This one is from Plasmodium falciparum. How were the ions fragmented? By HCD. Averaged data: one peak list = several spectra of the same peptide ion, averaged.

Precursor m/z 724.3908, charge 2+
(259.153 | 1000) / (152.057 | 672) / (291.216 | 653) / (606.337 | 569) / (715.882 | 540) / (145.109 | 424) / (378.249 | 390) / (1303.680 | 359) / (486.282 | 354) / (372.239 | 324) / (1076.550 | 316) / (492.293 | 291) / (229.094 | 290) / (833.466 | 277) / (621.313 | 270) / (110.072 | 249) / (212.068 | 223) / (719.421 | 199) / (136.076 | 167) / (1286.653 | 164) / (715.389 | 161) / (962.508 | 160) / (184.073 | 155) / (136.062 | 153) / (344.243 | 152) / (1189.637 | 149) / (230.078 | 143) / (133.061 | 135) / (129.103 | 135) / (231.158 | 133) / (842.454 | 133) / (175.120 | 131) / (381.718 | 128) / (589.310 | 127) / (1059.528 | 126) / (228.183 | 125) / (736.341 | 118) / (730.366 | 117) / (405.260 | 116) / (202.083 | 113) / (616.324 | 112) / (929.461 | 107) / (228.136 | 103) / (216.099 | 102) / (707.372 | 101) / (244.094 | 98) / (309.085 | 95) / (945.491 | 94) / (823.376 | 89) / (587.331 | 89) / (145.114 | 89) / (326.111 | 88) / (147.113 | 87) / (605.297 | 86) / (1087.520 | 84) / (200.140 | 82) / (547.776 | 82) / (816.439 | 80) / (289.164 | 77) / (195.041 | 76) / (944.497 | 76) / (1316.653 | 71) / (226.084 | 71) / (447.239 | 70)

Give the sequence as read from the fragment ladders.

The 2+ precursor at m/z 724.3908 corresponds to a neutral mass of 1446.767 Da.

We read the y series from the C-terminus, starting from water plus a proton (19.018):
y1 291.216: +272.198 = K(+144.10)
y2 378.249: +87.033 = S
y3 492.293: +114.044 = N
y4 606.337: +114.044 = N
y5 719.421: +113.084 = L/I
y6 833.466: +114.045 = N
y7 962.508: +129.042 = E
y8 1076.550: +114.042 = N
y9 1189.637: +113.087 = L/I
Subtract the last y ion from the whole peptide (MH+): 258.14 = N with the terminal +144.10

The b ions, taken from the N-terminus, build up from a proton (1.007):
b1 259.153: +258.146 = N with the terminal +144.10
b2 372.239: +113.086 = L/I
b3 486.282: +114.043 = N
b? 842.454: +356.172 = a gap (residues unknown)

Sequence matched: (itraq4)-NINENINNSK(itraq4) (theoretical mass 1446.767 Da). The steps do not tell L from I, so the letters chosen there are not shown by the ladders.

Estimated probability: 99%
Fragment ions: 145.109 is cleaved tag | 184.073 is int(NS-H2O) | 200.140 is int(IN-CO) | 202.083 is int(NS) | 216.099 is int(NE-CO) | 226.084 is int(NE-H2O) | 228.136 is int(IN) | 229.094 is int(NN) | 231.158 is a1 | 244.094 is int(NE) | 259.153 is b1 | 291.216 is y1 | 344.243 is a2 | 372.239 is b2 | 378.249 is y2 | 486.282 is b3 | 492.293 is y3 | 589.310 is y4-NH3 | 606.337 is y4 | 715.389 is precursor-H2O++ | 715.882 is precursor-NH3++ | 719.421 is y5 | 816.439 is y6-NH3 | 833.466 is y6 | 842.454 is b6 | 944.497 is y7-H2O | 962.508 is y7 | 1059.528 is y8-NH3 | 1076.550 is y8 | 1189.637 is y9